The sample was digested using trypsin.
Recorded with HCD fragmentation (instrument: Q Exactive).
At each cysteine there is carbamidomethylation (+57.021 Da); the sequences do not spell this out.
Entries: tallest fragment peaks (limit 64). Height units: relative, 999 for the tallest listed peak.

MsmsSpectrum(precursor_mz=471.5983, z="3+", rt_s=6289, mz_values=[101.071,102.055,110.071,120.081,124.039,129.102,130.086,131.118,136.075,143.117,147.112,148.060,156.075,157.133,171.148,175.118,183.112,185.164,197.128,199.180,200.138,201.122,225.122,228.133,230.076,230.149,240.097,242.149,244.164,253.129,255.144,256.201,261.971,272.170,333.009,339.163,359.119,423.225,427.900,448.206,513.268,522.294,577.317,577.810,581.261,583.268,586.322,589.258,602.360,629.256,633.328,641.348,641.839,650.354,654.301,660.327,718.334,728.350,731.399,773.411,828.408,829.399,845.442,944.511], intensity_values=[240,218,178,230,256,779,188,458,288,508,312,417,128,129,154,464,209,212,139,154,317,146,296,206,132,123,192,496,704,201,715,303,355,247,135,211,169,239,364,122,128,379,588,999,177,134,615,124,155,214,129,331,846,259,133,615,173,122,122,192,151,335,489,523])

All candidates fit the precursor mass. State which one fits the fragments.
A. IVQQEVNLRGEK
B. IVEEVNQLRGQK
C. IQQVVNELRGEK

Answer: C
Matched b and y ions: 4 for A, 2 for B and 10 for C.

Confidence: 0.99
Explained peaks: 147.112 y1, 602.360 y5, 731.399 y6, 845.442 y7, 423.225 y7^2, 944.511 y8, 522.294 y9^2, 586.322 y10^2, 650.354 y11^2, 242.149 b2, 129.102 y1-H2O, 130.086 y1-NH3, 828.408 y7-NH3, 577.317 y10-H2O^2, 577.810 y10-NH3^2, 641.348 y11-H2O^2, 641.839 y11-NH3^2, 225.122 b2-NH3, 101.071 Q immonium, 102.055 E immonium